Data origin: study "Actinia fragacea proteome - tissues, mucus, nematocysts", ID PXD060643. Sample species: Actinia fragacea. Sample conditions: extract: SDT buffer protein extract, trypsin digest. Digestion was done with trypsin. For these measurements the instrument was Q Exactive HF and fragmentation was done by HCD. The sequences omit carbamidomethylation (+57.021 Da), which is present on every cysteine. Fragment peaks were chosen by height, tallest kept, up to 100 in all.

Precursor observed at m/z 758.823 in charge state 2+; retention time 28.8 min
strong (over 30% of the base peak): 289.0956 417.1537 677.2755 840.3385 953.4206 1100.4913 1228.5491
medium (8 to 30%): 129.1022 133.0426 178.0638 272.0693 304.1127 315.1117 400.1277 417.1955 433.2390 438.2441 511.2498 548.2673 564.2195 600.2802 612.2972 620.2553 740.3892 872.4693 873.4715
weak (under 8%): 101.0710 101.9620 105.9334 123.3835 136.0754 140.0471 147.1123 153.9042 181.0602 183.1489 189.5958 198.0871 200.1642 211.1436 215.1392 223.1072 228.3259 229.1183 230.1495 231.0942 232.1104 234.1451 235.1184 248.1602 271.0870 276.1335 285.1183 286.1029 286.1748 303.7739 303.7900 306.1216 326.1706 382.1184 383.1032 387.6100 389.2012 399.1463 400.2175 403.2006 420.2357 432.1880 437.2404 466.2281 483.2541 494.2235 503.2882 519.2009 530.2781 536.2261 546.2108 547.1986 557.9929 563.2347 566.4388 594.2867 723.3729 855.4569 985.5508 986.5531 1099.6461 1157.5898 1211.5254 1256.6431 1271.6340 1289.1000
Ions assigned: 403.2006 = y(4), 563.2347 = y(5), 620.2553 = y(6), 677.2755 = y(7), 840.3385 = y(8), 953.4206 = y(9), 1100.4913 = y(10), 1228.5491 = y(11), 289.0956 = b(2), 417.1537 = b(3), 564.2195 = b(4), 1211.5254 = y(11)-NH3, 271.0870 = b(2)-H2O, 272.0693 = b(2)-NH3, 399.1463 = b(3)-H2O, 400.1277 = b(3)-NH3, 546.2108 = b(4)-H2O, 547.1986 = b(4)-NH3, 133.0426 = a(1), 536.2261 = a(4), 276.1335 = internal QF, 101.0710 = imm. Q, 136.0754 = imm. Y
Likeliest peptide: CQQFIYGGCGGNR
Match confidence: almost certain, 99%
PTMs: only the fixed ones
Elemental formula: C62H93N21O20S2
Calculated monoisotopic mass: 1515.6347 Da
Share of listed intensity explained: 53%
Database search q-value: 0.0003
Source protein: Actinia tenebrosa protease inhibitors (A0A6P8HC43)
Position in protein: 256-268
Neutral mass: 1515.631 Da
Stretches of unproven order: C1-Q2, G10-R13